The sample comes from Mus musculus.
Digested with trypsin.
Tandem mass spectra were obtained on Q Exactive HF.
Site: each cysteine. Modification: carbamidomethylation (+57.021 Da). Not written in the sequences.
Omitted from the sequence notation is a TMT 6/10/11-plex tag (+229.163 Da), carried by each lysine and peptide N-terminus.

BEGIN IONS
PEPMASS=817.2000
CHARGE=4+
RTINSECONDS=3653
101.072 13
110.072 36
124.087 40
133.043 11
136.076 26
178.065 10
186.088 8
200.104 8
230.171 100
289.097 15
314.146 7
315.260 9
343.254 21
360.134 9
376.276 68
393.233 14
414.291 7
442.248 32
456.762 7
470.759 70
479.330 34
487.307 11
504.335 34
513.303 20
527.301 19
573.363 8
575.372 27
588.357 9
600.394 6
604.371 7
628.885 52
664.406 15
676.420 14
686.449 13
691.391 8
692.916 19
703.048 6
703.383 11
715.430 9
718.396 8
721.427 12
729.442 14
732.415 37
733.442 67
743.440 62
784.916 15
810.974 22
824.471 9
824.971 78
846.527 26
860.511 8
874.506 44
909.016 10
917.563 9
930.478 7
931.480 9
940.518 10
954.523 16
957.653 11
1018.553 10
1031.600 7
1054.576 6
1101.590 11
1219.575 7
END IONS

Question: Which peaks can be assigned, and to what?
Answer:
230.171 cleaved tag
824.971 b12^2
376.276 y1
733.442 y5
743.440 b11^2
628.885 b8^2
874.506 b13^2
504.335 y2
479.330 b5^2
575.372 y3
846.527 y6
136.076 imm Y
343.254 b1
692.916 b10^2
954.523 b14^2
289.097 int. CQ
664.406 b9^2
676.420 y4
101.072 imm Q
133.043 imm C(cam)
487.307 y2-17
957.653 b5
1018.553 b15^2
715.430 y5-18
315.260 a1
917.563 y7
360.134 int. CQA
200.104 int. QA
186.088 int. NA
314.146 int. AQN
414.291 b2
1031.600 y8
600.394 b4

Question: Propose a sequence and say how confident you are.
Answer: IASVKPSDAGTYVCQAQNALGTAQK
Assignment confidence: 90%

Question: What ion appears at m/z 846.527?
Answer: Peak at m/z 846.527, assigned y6: the last 6 residues (LGTAQK), charge 1+.

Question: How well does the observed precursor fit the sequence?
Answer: The theoretical m/z is 817.2009, which gives an error of -1.1 ppm.

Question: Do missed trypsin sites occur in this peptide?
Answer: The peptide contains none.

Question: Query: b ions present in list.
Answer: b1, b2, b4, b5, b8, b9, b10, b11, b12, b13, b14 and b15.